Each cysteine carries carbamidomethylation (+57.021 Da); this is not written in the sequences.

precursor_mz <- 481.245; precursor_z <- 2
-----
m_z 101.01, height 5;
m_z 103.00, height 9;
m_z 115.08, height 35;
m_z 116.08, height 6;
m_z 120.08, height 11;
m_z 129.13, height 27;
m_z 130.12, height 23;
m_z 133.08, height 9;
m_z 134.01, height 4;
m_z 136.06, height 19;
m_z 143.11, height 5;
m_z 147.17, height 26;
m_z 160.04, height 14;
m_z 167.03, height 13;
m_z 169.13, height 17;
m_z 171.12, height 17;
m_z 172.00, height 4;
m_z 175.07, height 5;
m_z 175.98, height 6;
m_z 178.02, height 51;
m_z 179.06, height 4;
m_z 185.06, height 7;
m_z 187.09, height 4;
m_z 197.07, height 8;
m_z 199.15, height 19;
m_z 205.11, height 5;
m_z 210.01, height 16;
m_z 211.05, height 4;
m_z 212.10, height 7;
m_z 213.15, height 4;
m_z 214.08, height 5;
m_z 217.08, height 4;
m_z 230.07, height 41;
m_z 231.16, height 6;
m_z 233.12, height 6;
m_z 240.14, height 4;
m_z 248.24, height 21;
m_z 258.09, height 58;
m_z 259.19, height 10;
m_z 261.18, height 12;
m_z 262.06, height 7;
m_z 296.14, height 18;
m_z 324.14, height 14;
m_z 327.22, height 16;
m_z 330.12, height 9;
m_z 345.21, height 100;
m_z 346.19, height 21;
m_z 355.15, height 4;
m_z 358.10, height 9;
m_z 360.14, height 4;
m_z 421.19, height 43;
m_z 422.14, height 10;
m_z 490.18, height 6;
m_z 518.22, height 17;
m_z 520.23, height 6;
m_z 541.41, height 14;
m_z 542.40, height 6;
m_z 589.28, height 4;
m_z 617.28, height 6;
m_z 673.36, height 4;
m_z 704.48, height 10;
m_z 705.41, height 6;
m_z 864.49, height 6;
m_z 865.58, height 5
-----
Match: PCYPVPTK
Match confidence: secure, 99%
Other candidates: none found
Modified residues: only the fixed ones
Molecular formula: C44H68N10O12S
Calculated mass: 960.4739 Da
Explained intensity: 48%
Fragment matches:
-----
m_z 101.01, height 5, annotation ?;
m_z 103.00, height 9, annotation ?;
m_z 115.08, height 35, annotation ?;
m_z 116.08, height 6, annotation ?;
m_z 120.08, height 11, annotation ?;
m_z 129.13, height 27, annotation y1-H2O+;
m_z 130.12, height 23, annotation ?;
m_z 133.08, height 9, annotation ?;
m_z 134.01, height 4, annotation ?;
m_z 136.06, height 19, annotation immonium Y;
m_z 143.11, height 5, annotation ?;
m_z 147.17, height 26, annotation y1+;
m_z 160.04, height 14, annotation ?;
m_z 167.03, height 13, annotation ?;
m_z 169.13, height 17, annotation ?;
m_z 171.12, height 17, annotation ?;
m_z 172.00, height 4, annotation ?;
m_z 175.07, height 5, annotation ?;
m_z 175.98, height 6, annotation ?;
m_z 178.02, height 51, annotation ?;
m_z 179.06, height 4, annotation ?;
m_z 185.06, height 7, annotation ?;
m_z 187.09, height 4, annotation ?;
m_z 197.07, height 8, annotation ?;
m_z 199.15, height 19, annotation ?;
m_z 205.11, height 5, annotation ?;
m_z 210.01, height 16, annotation ?;
m_z 211.05, height 4, annotation ?;
m_z 212.10, height 7, annotation ?;
m_z 213.15, height 4, annotation ?;
m_z 214.08, height 5, annotation ?;
m_z 217.08, height 4, annotation ?;
m_z 230.07, height 41, annotation a2+;
m_z 231.16, height 6, annotation ?;
m_z 233.12, height 6, annotation ?;
m_z 240.14, height 4, annotation b2-H2O+;
m_z 248.24, height 21, annotation y2+;
m_z 258.09, height 58, annotation b2+;
m_z 259.19, height 10, annotation ?;
m_z 261.18, height 12, annotation ?;
m_z 262.06, height 7, annotation ?;
m_z 296.14, height 18, annotation ?;
m_z 324.14, height 14, annotation ?;
m_z 327.22, height 16, annotation y3-H2O+;
m_z 330.12, height 9, annotation ?;
m_z 345.21, height 100, annotation y3+;
m_z 346.19, height 21, annotation ?;
m_z 355.15, height 4, annotation ?;
m_z 358.10, height 9, annotation ?;
m_z 360.14, height 4, annotation ?;
m_z 421.19, height 43, annotation b3+;
m_z 422.14, height 10, annotation b3+ 13C;
m_z 490.18, height 6, annotation ?;
m_z 518.22, height 17, annotation b4+;
m_z 520.23, height 6, annotation ?;
m_z 541.41, height 14, annotation y5+;
m_z 542.40, height 6, annotation y5+ 13C;
m_z 589.28, height 4, annotation a5+;
m_z 617.28, height 6, annotation b5+;
m_z 673.36, height 4, annotation ?;
m_z 704.48, height 10, annotation y6+;
m_z 705.41, height 6, annotation y6+ 13C;
m_z 864.49, height 6, annotation y7+;
m_z 865.58, height 5, annotation ?
-----

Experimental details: The peptides result from digestion with trypsin. Tandem mass spectra were obtained by HCD. The fragment scans are low resolution (about ±0.5 m/z).